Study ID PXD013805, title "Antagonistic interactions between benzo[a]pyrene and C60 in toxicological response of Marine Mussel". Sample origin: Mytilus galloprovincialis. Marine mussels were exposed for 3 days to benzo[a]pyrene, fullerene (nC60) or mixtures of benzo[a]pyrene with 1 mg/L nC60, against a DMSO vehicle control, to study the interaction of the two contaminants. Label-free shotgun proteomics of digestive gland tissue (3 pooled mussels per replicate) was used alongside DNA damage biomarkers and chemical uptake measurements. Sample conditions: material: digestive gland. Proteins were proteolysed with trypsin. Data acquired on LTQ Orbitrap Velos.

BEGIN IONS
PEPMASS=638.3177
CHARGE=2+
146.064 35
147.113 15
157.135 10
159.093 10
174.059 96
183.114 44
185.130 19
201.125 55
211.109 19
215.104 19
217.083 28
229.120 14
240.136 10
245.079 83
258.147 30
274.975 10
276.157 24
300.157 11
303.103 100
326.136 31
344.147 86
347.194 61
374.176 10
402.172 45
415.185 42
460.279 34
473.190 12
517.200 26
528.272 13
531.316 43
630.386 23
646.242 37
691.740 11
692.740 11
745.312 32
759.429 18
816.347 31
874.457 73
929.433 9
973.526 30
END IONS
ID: [+42.0106]-MEVDEVALAEK [confident]
Modifications: acetylation on the N-terminus
Chemical formula: C54H90N12O21S
Theoretical neutral mass: 1274.6064 Da
Intensity explained: 92%
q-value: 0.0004
Protein match: 40S ribosomal protein S15 (MGAL_10B062415, A0A8B6H0Q4)
Residues: 1-11
Protein's organism: Mytilus galloprovincialis
Neutral mass: 1274.621 Da
Assigned peaks: 146.064 (a1), 147.113 (y1), 157.135 (internal-AL-CO), 174.059 (b1), 185.130 (internal-AL), 201.125 (internal-EV-CO), 211.109 (internal-EV-H2O), 215.104 (internal-VD), 217.083 (internal-DE-CO), 229.120 (internal-EV), 245.079 (internal-DE), 258.147 (y2-H2O), 276.157 (y2), 300.157 (internal-EVA), 303.103 (b2), 326.136 (internal-EVD-H2O), 344.147 (internal-EVD), 347.194 (y3), 374.176 (a3), 402.172 (b3), 415.185 (internal-DEVA), 460.279 (y4), 473.190 (internal-EVDE), 517.200 (b4), 531.316 (y5), 630.386 (y6), 646.242 (b5), 745.312 (b6), 759.429 (y7), 816.347 (b7), 874.457 (y8), 929.433 (b8), 973.526 (y9)